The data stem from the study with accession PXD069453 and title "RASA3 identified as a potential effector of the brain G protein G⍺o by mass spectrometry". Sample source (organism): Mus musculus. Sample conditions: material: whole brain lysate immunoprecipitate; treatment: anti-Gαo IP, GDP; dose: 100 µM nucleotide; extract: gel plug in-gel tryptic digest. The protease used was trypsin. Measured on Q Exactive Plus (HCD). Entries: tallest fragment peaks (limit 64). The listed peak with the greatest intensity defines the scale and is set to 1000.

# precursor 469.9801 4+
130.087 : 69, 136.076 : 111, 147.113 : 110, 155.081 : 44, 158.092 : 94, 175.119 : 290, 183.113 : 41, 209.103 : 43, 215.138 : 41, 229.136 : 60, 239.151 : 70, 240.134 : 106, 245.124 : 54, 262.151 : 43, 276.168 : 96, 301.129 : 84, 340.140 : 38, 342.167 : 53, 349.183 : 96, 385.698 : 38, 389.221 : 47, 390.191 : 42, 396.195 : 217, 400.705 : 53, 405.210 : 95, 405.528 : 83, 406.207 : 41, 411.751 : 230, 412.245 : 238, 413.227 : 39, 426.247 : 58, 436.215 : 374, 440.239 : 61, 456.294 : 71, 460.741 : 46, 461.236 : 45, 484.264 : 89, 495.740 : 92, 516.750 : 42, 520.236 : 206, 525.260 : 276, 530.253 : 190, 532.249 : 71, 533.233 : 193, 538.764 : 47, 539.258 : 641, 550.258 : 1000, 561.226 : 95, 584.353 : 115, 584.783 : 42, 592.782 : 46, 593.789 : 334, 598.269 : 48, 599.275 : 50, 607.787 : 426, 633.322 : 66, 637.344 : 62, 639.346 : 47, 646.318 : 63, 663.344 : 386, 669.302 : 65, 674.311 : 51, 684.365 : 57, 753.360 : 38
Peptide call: RSGRPSEYGSHLNSSSR
Chance of being right: 99%
Modifications: none | Theoretical neutral mass: 1875.8936 Da | Mass error: -1.2 ppm | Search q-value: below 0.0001 | Species: Mus musculus | Order taken from the database: R1-R4, P5-E7, Y8-G9
Peak identities:
130.087 : 69 n/a, 136.076 : 111 Imm-Y, 147.113 : 110 n/a, 155.081 : 44 n/a, 158.092 : 94 y(1)-NH3, 175.119 : 290 y(1), 183.113 : 41 n/a, 209.103 : 43 n/a, 215.138 : 41 n/a, 229.136 : 60 b(4)²⁺, 239.151 : 70 n/a, 240.134 : 106 n/a, 245.124 : 54 y(2)-NH3, 262.151 : 43 y(2), 276.168 : 96 n/a, 301.129 : 84 n/a, 340.140 : 38 n/a, 342.167 : 53 n/a, 349.183 : 96 y(3), 385.698 : 38 b(7)²⁺, 389.221 : 47 n/a, 390.191 : 42 n/a, 396.195 : 217 n/a, 400.705 : 53 y(7)²⁺, 405.210 : 95 n/a, 405.528 : 83 b(11)³⁺, 406.207 : 41 n/a, 411.751 : 230 n/a, 412.245 : 238 n/a, 413.227 : 39 n/a, 426.247 : 58 n/a, 436.215 : 374 y(4), 440.239 : 61 b(4)-NH3, 456.294 : 71 n/a, 460.741 : 46 n/a, 461.236 : 45 n/a, 484.264 : 89 n/a, 495.740 : 92 b(9)²⁺, 516.750 : 42 n/a, 520.236 : 206 n/a, 525.260 : 276 n/a, 530.253 : 190 b(10)-H2O²⁺, 532.249 : 71 y(5)-H2O, 533.233 : 193 y(5)-NH3, 538.764 : 47 n/a, 539.258 : 641 b(10)²⁺, 550.258 : 1000 y(5), 561.226 : 95 n/a, 584.353 : 115 n/a, 584.783 : 42 n/a, 592.782 : 46 n/a, 593.789 : 334 n/a, 598.269 : 48 n/a, 599.275 : 50 b(11)-NH3²⁺, 607.787 : 426 b(11)²⁺, 633.322 : 66 n/a, 637.344 : 62 n/a, 639.346 : 47 n/a, 646.318 : 63 y(6)-NH3, 663.344 : 386 y(6), 669.302 : 65 n/a, 674.311 : 51 n/a, 684.365 : 57 n/a, 753.360 : 38 b(7)-NH3